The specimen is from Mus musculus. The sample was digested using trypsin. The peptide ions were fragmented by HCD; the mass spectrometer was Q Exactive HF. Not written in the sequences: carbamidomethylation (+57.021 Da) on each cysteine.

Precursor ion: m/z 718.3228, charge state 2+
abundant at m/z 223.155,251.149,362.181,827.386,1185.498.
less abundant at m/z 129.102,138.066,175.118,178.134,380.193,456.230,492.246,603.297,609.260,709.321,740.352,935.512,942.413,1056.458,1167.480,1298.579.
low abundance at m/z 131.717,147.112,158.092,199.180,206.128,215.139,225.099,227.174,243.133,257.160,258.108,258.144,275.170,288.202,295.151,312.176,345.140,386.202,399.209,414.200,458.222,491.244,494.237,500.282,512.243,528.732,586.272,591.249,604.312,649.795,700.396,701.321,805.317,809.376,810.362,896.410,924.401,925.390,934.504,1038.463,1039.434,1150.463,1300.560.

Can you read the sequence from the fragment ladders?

Neutral mass 1434.631 Da (precursor m/z 718.3228, 2+).

The y ions, taken from the C-terminus, build up from water plus a proton (19.018):
y1 175.118: +156.100 = R
y2 312.176: +137.058 = H
y3 399.209: +87.033 = S
y4 456.230: +57.021 = G
y5 603.297: +147.067 = F
y6 740.352: +137.055 = H
y7 827.386: +87.034 = S
y8 942.413: +115.027 = a gap consistent with D
y9 1056.458: +114.045 = N
y10 1185.498: +129.040 = E
y11 1298.579: +113.081 = L/I
Delta mass, final y ion to intact peptide (MH+): 137.06 = H

For the b series, read from the N-terminus and start from a proton (1.007):
b2 251.149: +250.142 = a gap consistent with H + L/I
b3 380.193: +129.044 = E
b4 494.237: +114.044 = N
b5 609.260: +115.023 = a gap consistent with D

Partial sequence: HLEN[115.023 Da]SHFGSHR. L stands for leucine or isoleucine, which have the same mass.

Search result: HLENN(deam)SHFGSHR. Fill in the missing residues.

Gap 115.023 -> N(deam) (115.027)
Total: 1434.639 Da calculated, 1434.631 Da from the precursor.

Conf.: secure, 99%
Peak identities: {"158.092": "y(1)-NH3", "175.118": "y(1)", "215.139": "internal LE-CO", "223.155": "a(2)", "225.099": "internal SH", "243.133": "internal LE", "251.149": "b(2)", "295.151": "y(2)-NH3", "312.176": "y(2)", "362.181": "b(3)-H2O", "380.193": "b(3)", "399.209": "y(3)", "414.200": "y(7)^2+", "456.230": "y(4)", "494.237": "b(4)", "528.732": "y(9)^2+", "586.272": "y(5)-NH3", "591.249": "b(5)-H2O", "603.297": "y(5)", "609.260": "b(5)", "649.795": "y(11)^2+", "709.321": "p-H2O^2+", "740.352": "y(6)", "809.376": "y(7)-H2O", "810.362": "y(7)-NH3", "827.386": "y(7)", "924.401": "y(8)-H2O", "925.390": "y(8)-NH3", "942.413": "y(8)", "1039.434": "y(9)-NH3", "1056.458": "y(9)", "1167.480": "y(10)-H2O", "1185.498": "y(10)", "1298.579": "y(11)"}